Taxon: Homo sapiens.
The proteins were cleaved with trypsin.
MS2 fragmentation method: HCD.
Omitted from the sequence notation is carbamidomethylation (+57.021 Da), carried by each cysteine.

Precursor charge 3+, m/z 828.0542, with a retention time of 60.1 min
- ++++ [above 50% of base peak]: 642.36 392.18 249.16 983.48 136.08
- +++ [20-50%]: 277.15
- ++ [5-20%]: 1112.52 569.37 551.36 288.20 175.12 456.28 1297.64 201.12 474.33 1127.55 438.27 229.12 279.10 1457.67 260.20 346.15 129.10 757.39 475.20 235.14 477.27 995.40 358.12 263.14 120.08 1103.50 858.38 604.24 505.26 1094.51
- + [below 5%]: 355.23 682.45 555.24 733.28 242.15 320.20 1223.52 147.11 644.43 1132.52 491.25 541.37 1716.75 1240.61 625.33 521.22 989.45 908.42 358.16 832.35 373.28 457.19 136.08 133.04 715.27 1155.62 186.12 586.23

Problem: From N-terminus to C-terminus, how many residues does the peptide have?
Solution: The peptide has 20 residues.

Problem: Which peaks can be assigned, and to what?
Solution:
ion	m/z
Imm-C(cam)	133.04
Imm-Y	136.08
y1	175.12
int(GK)	186.12
int(DI-CO)	201.12
int(DI)	229.12
int(YV-CO)	235.14
a2	249.16
int(YV)	263.14
b2	277.15
int(YD)	279.10
y2	288.20
int(CGK)	346.15
int(VEE)	358.16
b3	392.18
int(ECGK)	475.20
a4	477.27
int(DIYV)	491.25
b4	505.26
int(YVEE)	521.22
int(YDIY)	555.24
y5-NH3	625.33
y5	642.36
y6	757.39
y14++	858.38
y8	983.48
y16++	989.45
y9-H2O	1094.51
y18++	1103.50
y9	1112.52
y10	1240.61
y11	1297.64
y12	1457.67

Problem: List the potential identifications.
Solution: LYDIYVEECGKEPEDPQELR (very high, 99%)

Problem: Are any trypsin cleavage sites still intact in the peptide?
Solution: missed=1; after K11.

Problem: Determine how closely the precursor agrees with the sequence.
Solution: The m/z should be 828.0529 in theory, so the error is +1.5 ppm.